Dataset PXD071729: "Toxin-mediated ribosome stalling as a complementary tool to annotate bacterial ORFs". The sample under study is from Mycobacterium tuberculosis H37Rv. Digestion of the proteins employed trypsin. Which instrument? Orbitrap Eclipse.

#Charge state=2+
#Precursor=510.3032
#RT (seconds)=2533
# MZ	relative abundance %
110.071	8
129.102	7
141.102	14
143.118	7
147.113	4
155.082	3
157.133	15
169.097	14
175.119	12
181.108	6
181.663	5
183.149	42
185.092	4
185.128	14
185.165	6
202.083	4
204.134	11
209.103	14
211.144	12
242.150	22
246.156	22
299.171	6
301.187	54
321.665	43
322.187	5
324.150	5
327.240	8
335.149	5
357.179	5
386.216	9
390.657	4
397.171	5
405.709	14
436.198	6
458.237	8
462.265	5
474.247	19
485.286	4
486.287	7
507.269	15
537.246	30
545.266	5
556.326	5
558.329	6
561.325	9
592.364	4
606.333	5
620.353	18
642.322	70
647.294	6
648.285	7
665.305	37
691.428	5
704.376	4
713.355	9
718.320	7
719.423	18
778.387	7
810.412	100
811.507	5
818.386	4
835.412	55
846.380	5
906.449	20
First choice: HAIGQIVPGK, 99%
Molecular formula: C46H78N14O12
Mass error: -0.5 ppm
Intensity explained: 19%
Bond coverage: 7 of 9
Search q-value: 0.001
Termini: one end was not made by the enzyme
Order not fixed by the main ion series: H1-A2, G4-Q5
Interpreted peaks:
- 110.071: imm H
- 129.102: y1-H2O
- 147.113: y1
- 181.108: a2
- 204.134: y2
- 209.103: b2
- 301.187: y3
- 322.187: b3
- 507.269: b5
- 620.353: b6
- 691.428: a7
- 719.423: b7
- 811.507: y8